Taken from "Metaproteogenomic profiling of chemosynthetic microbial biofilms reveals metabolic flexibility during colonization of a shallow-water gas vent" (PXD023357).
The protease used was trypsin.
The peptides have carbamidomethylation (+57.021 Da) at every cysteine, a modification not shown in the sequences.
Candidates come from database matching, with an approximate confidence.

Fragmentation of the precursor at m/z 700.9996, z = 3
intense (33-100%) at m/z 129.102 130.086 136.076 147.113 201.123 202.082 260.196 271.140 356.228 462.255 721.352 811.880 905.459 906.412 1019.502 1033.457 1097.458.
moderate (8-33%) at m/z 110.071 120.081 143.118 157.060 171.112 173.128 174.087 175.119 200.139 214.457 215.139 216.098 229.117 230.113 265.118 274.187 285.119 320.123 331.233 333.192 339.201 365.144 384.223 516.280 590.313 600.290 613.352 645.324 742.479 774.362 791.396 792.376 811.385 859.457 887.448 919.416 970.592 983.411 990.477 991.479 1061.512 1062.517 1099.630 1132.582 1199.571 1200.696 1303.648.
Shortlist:
  EYKLEELVNDM(ox)MQSDLK	98%
Formula: C89H145N21O33S2
Theoretical neutral mass: 2099.9755 Da
Mass error: +0.7 ppm
Measured neutral mass: 2099.977 Da
Order not shown by the fragments: E1-E6, D10-M11, S14-D15
Peak assignments:
Y immonium: 136.076
y1-H2O+: 129.102
y1+: 147.113
y2+: 260.196
y9+: 1097.458
b7+: 905.459
y6+: 721.352
y9-CH4SO+: 1033.457
y4+: 462.255
y1-NH3+: 130.086
b6+: 792.376
b6-H2O+: 774.362
y5+: 590.313
b7-H2O+: 887.448
b4-H2O+: 516.280
y8+: 983.411
b5-H2O+: 645.324
y8-CH4SO+: 919.416
a2+: 265.118